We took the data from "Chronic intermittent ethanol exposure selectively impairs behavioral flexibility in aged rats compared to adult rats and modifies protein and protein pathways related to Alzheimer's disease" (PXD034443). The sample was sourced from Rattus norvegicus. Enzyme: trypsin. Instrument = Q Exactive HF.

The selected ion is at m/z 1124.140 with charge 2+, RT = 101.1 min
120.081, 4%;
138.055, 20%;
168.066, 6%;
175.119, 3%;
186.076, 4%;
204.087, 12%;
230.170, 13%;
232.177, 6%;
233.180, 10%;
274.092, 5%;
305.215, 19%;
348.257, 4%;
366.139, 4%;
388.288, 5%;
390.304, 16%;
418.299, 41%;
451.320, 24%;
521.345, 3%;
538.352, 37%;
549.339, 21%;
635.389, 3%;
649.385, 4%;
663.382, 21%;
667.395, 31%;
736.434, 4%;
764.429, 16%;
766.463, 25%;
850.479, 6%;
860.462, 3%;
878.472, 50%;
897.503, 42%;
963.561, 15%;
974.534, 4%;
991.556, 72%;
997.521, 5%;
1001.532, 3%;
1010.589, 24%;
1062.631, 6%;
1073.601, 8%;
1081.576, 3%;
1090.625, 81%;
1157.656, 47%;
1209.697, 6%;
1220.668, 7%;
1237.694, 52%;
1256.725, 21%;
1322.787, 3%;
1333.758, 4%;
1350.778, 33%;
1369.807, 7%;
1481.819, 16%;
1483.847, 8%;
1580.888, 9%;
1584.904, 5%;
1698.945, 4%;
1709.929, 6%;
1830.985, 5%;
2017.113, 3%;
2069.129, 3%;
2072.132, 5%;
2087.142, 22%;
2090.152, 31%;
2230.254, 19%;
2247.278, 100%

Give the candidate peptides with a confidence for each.
[TMTpro]-LMNTNLVFIMVESK[TMTpro]
Confidence in the match: 0.99

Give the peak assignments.
  120.081 F immonium
  305.215 whole tag
  390.304 a1
  418.299 b1
  451.320 y1
  521.345 a2
  538.352 y2
  549.339 b2
  635.389 a3
  649.385 y3-H2O
  663.382 b3
  667.395 y3
  736.434 a4
  764.429 b4
  766.463 y4
  850.479 a5
  860.462 b5-H2O
  878.472 b5
  897.503 y5
  963.561 a6
  974.534 b6-NH3
  991.556 b6
  1010.589 y6
  1062.631 a7
  1073.601 b7-NH3
  1090.625 b7
  1157.656 y7
  1209.697 a8
  1220.668 b8-NH3
  1237.694 b8
  1256.725 y8
  1322.787 a9
  1333.758 b9-NH3
  1350.778 b9
  1369.807 y9
  1481.819 b10
  1483.847 y10
  1580.888 b11
  1584.904 y11
  1698.945 y12
  1709.929 b12
  2247.278 p

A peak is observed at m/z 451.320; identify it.
The annotation at m/z 451.320 is y1, which stands for the last residue (K), charge 1+.

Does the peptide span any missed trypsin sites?
None were missed.

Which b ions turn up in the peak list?
b1, b2, b3, b4, b5, b6, b7, b8, b9, b10, b11 and b12.